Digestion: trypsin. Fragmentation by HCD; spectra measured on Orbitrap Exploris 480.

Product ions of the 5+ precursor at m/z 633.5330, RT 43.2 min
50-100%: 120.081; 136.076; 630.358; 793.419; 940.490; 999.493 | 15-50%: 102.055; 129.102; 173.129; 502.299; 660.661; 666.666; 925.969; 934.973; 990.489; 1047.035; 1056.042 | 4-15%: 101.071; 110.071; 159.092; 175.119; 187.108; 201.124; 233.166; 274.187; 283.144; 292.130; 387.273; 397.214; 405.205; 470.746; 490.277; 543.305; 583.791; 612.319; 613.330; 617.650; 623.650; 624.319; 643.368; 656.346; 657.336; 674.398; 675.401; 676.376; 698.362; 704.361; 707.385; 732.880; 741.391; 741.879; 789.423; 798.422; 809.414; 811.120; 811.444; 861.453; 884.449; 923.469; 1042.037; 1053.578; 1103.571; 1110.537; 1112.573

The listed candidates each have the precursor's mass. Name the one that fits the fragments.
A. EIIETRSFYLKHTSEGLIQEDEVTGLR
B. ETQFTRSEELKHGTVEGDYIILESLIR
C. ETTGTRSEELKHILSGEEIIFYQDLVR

Selected: C, ETTGTRSEELKHILSGEEIIFYQDLVR. Number of matched b and y ions: 4 for A, 1 for B and 20 for C.

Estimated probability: 0.99
Peaks accounted for:
immonium Q: 101.071
a1: 102.055
immonium H: 110.071
immonium F: 120.081
immonium Y: 136.076
int LS-CO: 173.129
y1: 175.119
int LS: 201.124
y2: 274.187
int YQ: 292.130
y3: 387.273
y6 2+: 397.214
y7 2+: 470.746
y4: 502.299
y5-NH3: 613.330
b17 3+: 623.650
y5: 630.358
b18 3+: 666.666
b19 3+: 704.361
b13-H2O 2+: 732.880
y12 2+: 741.391
b13 2+: 741.879
b14-H2O 2+: 789.423
y6: 793.419
b14 2+: 798.422
b16-H2O 2+: 861.453
y7-NH3: 923.469
b17-H2O 2+: 925.969
b17 2+: 934.973
y7: 940.490
b18-H2O 2+: 990.489
b18 2+: 999.493
b19-H2O 2+: 1047.035
y8: 1053.578
b19 2+: 1056.042
b20-H2O 2+: 1103.571
b20 2+: 1112.573